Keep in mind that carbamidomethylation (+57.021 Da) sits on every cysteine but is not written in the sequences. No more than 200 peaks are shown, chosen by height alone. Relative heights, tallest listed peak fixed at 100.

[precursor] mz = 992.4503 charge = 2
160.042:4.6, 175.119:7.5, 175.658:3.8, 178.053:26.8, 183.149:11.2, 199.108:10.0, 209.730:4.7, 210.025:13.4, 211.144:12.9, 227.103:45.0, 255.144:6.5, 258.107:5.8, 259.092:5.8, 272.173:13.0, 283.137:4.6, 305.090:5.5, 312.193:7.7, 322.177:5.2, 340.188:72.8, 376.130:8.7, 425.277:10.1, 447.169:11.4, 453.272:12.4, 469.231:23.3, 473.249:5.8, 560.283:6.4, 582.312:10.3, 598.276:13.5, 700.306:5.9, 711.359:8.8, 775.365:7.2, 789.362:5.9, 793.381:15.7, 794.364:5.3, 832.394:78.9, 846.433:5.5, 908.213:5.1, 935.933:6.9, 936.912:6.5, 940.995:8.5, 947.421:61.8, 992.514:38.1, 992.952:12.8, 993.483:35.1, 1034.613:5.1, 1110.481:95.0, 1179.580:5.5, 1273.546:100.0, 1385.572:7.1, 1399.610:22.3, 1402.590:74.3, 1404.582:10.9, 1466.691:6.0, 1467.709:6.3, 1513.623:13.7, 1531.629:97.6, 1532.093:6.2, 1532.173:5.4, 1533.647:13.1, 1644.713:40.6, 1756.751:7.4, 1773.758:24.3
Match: LPEIEEYYDGNTSSNPR
P(correct): 0.99
Mods: none
Elemental formula: C85H126N22O33
Calculated mass: 1982.8858 Da
Share of listed intensity explained: 74%
Cleavages seen: 13 of 16
Protein's organism: Mus musculus
Measured neutral mass: 1982.886 Da
Order taken from the database: L1-P2, N11-T12, S14-N15
Fragment ions: y1+ = 175.119 | y2+ = 272.173 | y4+ = 473.249 | y5+ = 560.283 | y7+ = 775.365 | y8+ = 832.394 | y9+ = 947.421 | y10+ = 1110.481 | y11+ = 1273.546 | y12+ = 1402.590 | y13+ = 1531.629 | y14+ = 1644.713 | y15+ = 1773.758 | b2+ = 211.144 | b3+ = 340.188 | b4+ = 453.272 | b5+ = 582.312 | b6+ = 711.359 | y2-NH3+ = 255.144 | y12-NH3+ = 1385.572 | y13-H2O+ = 1513.623 | y15-NH3+ = 1756.751 | b3-H2O+ = 322.177 | a2+ = 183.149 | a3+ = 312.193 | a4+ = 425.277 | PE-CO internal = 199.108 | PE internal = 227.103 | EE internal = 259.092 | PEIE internal = 469.231 | PEIEE internal = 598.276

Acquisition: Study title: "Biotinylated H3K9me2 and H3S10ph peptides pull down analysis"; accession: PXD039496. This one is from Mus musculus. Sample conditions: strain: EGFP-SSC cell line; material: spermatogonial stem cell lysate; time: 48 h differentiation co-culture; extract: biotin-streptavidin peptide pull-down, on-bead digest. Proteolysis: trypsin. Acquired on Orbitrap Fusion Lumos. The peak lists were processed by MaxQuant, which moves fragments of known charge to their 1+ m/z.